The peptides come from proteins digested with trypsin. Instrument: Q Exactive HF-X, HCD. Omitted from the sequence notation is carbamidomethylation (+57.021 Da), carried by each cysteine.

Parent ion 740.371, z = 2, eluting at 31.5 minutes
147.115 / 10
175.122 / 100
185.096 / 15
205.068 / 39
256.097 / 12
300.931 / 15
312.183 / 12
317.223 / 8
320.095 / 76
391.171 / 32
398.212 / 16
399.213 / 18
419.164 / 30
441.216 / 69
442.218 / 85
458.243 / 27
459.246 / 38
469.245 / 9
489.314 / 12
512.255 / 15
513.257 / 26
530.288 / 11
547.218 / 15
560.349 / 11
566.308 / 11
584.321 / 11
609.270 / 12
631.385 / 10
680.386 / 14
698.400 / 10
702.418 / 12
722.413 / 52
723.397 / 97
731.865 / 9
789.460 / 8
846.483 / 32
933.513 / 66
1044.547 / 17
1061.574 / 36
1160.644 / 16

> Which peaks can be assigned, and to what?
- y1, 147.115
- b2, 205.068
- b3-CH4SO, 256.097
- y3, 317.223
- b3, 320.095
- a4, 391.171
- b4, 419.164
- y5, 489.314
- y6, 560.349
- y7, 631.385
- y8, 702.418
- precursor-NH3^2, 731.865
- y9, 789.460
- y10, 846.483
- y11, 933.513
- y12-NH3, 1044.547
- y12, 1061.574
- y13, 1160.644

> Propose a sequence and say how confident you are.
#1 M(ox)GDVQSGSAAATAGIK - 99%

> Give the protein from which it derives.
Zinc metalloprotease (rseP, A0A2X0S747, Brochothrix thermosphacta), residues 206 to 221.

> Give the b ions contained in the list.
b2, b3 and b4.

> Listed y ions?
y1, y3, y5, y6, y7, y8, y9, y10, y11, y12 and y13.